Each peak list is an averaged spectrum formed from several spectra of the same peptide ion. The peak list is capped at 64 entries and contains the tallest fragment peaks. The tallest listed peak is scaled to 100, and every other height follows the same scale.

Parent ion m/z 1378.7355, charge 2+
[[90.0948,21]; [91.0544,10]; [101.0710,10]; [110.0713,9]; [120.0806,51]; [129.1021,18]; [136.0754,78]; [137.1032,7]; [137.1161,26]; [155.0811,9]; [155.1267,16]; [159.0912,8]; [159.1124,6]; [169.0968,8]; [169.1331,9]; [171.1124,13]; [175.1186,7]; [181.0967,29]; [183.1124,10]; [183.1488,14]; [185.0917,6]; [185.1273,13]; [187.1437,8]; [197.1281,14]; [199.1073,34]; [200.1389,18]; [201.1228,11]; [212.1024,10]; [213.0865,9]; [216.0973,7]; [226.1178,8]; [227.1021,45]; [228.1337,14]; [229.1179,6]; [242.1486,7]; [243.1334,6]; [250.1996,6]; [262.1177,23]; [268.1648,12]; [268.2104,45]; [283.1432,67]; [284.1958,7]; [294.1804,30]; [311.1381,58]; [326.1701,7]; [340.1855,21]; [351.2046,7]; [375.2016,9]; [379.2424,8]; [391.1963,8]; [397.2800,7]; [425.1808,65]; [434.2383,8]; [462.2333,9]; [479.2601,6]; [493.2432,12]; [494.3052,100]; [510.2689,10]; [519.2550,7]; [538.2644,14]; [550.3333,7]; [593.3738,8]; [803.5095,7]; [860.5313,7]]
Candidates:
1) YFNLPTILTTSFETGPNGPLVPELK(+8.01) | very likely
Modifications: a heavy SILAC label on K25 | Calculated mass: 2755.4564 Da | Taxon: Escherichia coli | Order not shown by the fragments: Y1-F2, P5-N17, P19-L20, P22-E23
Fragment matches: 494.3052: y4 | 136.0754: immonium Y | 283.1432: a2 | 425.1808: b3 | 311.1381: b2 | 120.0806: immonium F | 227.1021: internal PE | 268.2104: y2 | 199.1073: internal PT | 181.0967: internal PT-H2O | 137.1161: y1-H2O | 262.1177: internal FN | 340.1855: internal PEL | 200.1389: internal NL-CO | 155.1267: y1 | 538.2644: b4 | 197.1281: internal VP | 228.1337: internal NL | 171.1124: internal PT-CO | 268.1648: internal GPL | 212.1024: internal PN | 510.2689: a4 | 155.0811: internal GP | 169.1331: internal VP-CO | 375.2016: internal FNL | 593.3738: y5 | 379.2424: y3-H2O | 803.5095: y7 | 860.5313: y8 | 326.1701: internal VPE | 250.1996: y2-H2O | 243.1334: internal EL | 479.2601: internal PNGPL

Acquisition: The material is from Escherichia coli. Fragmentation used: HCD.